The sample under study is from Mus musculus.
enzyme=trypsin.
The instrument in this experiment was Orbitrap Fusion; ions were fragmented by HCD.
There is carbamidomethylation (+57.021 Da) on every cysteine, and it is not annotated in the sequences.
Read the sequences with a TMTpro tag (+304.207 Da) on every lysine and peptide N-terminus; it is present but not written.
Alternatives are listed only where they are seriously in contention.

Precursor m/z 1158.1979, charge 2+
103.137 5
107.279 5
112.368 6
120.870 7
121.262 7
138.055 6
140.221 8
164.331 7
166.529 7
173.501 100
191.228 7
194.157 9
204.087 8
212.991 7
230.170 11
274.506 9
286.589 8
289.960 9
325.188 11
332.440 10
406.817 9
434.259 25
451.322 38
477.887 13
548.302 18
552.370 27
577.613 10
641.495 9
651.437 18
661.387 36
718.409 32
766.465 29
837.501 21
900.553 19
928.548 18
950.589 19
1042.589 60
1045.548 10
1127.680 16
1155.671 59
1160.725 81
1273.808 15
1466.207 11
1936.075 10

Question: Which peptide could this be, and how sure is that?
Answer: EGGLGPLNIPLLADVTK (prob. 0.99)

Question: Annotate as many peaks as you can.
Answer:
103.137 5 ?
107.279 5 ?
112.368 6 ?
120.870 7 ?
121.262 7 ?
138.055 6 ?
140.221 8 ?
164.331 7 ?
166.529 7 ?
173.501 100 ?
191.228 7 ?
194.157 9 ?
204.087 8 ?
212.991 7 ?
230.170 11 ?
274.506 9 ?
286.589 8 ?
289.960 9 ?
325.188 11 internal PLN
332.440 10 ?
406.817 9 ?
434.259 25 b1
451.322 38 y1
477.887 13 ?
548.302 18 b3
552.370 27 y2
577.613 10 ?
641.495 9 ?
651.437 18 y3
661.387 36 b4
718.409 32 b5
766.465 29 y4
837.501 21 y5
900.553 19 a7
928.548 18 b7
950.589 19 y6
1042.589 60 b8
1045.548 10 ?
1127.680 16 a9
1155.671 59 b9
1160.725 81 y8
1273.808 15 y9
1466.207 11 ?
1936.075 10 ?

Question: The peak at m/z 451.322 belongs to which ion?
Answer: The signal at m/z 451.322 is annotated y1: the last residue (K), charge 1+.

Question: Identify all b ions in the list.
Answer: b1, b3, b4, b5, b7, b8 and b9.